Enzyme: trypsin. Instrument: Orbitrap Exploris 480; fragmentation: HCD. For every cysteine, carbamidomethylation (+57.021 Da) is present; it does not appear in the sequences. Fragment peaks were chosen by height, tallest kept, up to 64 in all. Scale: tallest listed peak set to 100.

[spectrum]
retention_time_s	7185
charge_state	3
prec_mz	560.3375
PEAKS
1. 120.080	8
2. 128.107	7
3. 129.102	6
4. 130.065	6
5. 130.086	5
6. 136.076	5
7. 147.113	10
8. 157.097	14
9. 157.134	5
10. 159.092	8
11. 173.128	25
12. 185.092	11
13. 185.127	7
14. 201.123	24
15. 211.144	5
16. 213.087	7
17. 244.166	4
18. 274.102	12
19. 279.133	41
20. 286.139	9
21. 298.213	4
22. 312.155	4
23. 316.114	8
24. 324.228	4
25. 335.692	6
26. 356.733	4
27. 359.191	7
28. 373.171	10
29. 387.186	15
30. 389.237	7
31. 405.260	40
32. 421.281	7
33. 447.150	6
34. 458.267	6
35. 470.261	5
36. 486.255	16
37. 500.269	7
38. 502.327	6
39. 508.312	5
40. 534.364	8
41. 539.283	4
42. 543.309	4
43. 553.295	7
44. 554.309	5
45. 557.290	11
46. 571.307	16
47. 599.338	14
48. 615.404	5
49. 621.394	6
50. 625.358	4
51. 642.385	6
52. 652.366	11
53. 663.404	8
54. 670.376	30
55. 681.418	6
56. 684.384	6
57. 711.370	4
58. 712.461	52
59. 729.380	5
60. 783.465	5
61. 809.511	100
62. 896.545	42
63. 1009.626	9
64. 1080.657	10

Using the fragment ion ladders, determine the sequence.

For the precursor at m/z 560.3375 in charge state 3+, the neutral mass is 1677.991 Da.

Reading from the C-terminal end, the y series starts at water plus a proton (19.018):
y1 147.113: +128.095 = K
y3 389.237: +242.124 = a gap that may be E + L/I, or K + N (this step gives no order)
y4 502.327: +113.090 = L/I
y5 615.404: +113.077 = L/I
y6 712.461: +97.057 = P
y7 809.511: +97.050 = P
y8 896.545: +87.034 = S
y9 1009.626: +113.081 = L/I
y10 1080.657: +71.031 = A
From: last y ion; to: whole peptide (MH+); difference: 598.34 = a gap that this step does not resolve

b series | from N-terminus | start H+ (1.007):
b2 201.123: +200.116 = a gap that may be L/I + S, or T + V (this step gives no order)
b4 373.171: +172.048 = a gap that may be D + G (this step gives no order)
b5 486.255: +113.084 = L/I
b6 599.338: +113.083 = L/I
b7 670.376: +71.038 = A
b8 783.465: +113.089 = L/I

What the steps support is <gap 200.116><gap 172.048>LLALSPPLL<gap 242.124>K; they leave the rest open. Mass does not tell L from I, so L stands for either.

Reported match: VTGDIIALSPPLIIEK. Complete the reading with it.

VT accounts for the 200.116 gap (calc. 200.116).
GD accounts for the 172.048 gap (calc. 172.048).
IE accounts for the 242.124 gap (calc. 242.127).
Whole peptide: calculated 1677.992 Da, measured 1677.991.

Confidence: confident
Peaks accounted for: y1-H2O 129.102; y1-NH3 130.086; y1 147.113; SP-CO internal 157.097; IA-CO internal 157.134; a2 173.128; SP internal 185.092; IA internal 185.127; b2 201.123; PL internal 211.144; TGD internal 274.102; GDI internal 286.139; IIA internal 298.213; PLI internal 324.228; y6 2+ 356.733; b4 373.171; TGDI internal 387.186; y3 389.237; y7 2+ 405.260; PPLI internal 421.281; b5 486.255; y4 502.327; PPLII internal 534.364; b6 599.338; y5 615.404; a7 642.385; b7-H2O 652.366; PPLIIE internal 663.404; b7 670.376; y6 712.461; b8 783.465; y7 809.511; y8 896.545; y9 1009.626; y10 1080.657